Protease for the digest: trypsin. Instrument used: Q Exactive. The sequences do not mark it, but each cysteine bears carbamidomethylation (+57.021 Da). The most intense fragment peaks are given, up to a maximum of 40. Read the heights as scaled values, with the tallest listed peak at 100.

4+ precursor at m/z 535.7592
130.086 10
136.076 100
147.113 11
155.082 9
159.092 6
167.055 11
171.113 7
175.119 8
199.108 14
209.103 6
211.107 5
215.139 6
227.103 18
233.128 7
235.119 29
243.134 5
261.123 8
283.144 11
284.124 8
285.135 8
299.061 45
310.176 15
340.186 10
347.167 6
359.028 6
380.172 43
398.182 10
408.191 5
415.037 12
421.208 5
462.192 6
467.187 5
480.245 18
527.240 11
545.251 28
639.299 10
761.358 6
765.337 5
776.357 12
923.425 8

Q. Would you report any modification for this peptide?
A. No, none to report.

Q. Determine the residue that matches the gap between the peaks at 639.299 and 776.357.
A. Between the peaks lies a gap of 137.058, matching histidine (H), for which the residue mass is 137.059.

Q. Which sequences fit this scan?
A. HPYFYGPELLFHAEEYK (secure, 99%)

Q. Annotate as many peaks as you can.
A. y1-NH3 130.086, immonium Y 136.076, y1 147.113, GP internal 155.082, PE-CO internal 199.108, HA internal 209.103, y3-H2O^2 211.107, EL-CO internal 215.139, PE internal 227.103, PY-CO internal 233.128, b2 235.119, EL internal 243.134, PY internal 261.123, GPE internal 284.124, FH internal 285.135, y2 310.176, PEL internal 340.186, b3-H2O 380.172, b3 398.182, PYF internal 408.191, y3-H2O 421.208, HAEE internal 467.187, b4-H2O 527.240, b4 545.251, y5 639.299, b6 765.337, y6 776.357, y7 923.425

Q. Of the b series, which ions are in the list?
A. b2, b3, b4 and b6.

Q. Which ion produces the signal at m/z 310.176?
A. The peak at m/z 310.176 is assigned to y2, which represents the last 2 residues (YK), charge 1+.

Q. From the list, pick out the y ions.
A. y1, y2, y5, y6 and y7.

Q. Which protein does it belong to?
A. Albumin (ALB, P35747), residues 169 to 185.